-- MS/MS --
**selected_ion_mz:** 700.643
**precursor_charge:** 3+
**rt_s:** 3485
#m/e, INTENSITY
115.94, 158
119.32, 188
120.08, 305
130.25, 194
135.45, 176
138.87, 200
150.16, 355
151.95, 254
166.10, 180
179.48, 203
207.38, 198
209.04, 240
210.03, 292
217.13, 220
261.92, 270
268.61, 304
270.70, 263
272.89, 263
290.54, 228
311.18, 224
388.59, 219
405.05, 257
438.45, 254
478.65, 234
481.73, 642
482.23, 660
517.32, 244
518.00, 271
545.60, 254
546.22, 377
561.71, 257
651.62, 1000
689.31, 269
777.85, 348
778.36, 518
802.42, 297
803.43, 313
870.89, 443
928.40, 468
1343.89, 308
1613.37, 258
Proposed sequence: FPDGEFTTQDC(+57.02)PEC(+57.02)KLR
Confidence: probable
Chemical formula: C89H134N24O31S2
Bond coverage: 6 of 16
From protein: Glycoprotein hormones alpha chain (CGA, P01220)
Precursor neutral mass: 2098.907 Da
Cleavage: one end was not made by the enzyme
Order not fixed by the main ion series: G4-E5, F6-D10, P12-R17
Fragment assignments: 651.62 (y16+++) | 482.23 (y7++ iso1) | 481.73 (y7++) | 778.36 (y12++ iso1) | 928.40 (y15++) | 870.89 (y14++) | 546.22 (b5) | 777.85 (y12++) | 120.08 (imm. F) | 802.42 (y6) | 217.13 (a2)

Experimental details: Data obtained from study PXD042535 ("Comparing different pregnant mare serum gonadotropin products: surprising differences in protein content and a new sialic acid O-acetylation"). Source species: Equus caballus. Conditions of this sample: material: pregnant mare serum gonadotropin product; product: company C. Cleaved with trypsin. The spectra were recorded on Q Exactive.